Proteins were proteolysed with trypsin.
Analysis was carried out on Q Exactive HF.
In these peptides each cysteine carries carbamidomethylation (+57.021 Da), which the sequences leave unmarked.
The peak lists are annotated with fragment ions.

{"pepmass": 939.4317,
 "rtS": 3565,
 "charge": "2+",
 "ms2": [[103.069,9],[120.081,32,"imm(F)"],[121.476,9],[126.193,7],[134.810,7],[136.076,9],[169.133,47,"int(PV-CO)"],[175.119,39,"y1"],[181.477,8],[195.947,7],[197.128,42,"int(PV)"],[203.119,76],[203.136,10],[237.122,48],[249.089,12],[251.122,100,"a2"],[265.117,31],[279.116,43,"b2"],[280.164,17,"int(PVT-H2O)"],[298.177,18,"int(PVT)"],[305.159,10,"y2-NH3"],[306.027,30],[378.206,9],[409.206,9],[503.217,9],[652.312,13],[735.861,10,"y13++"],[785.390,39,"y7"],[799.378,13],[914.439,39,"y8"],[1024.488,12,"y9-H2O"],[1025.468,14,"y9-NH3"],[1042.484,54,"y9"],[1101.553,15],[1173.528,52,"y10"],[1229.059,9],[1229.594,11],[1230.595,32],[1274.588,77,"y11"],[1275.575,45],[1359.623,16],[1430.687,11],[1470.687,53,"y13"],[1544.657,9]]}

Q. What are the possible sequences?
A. FMEPVTMQESGTFAFR
Reliability: confident, 99%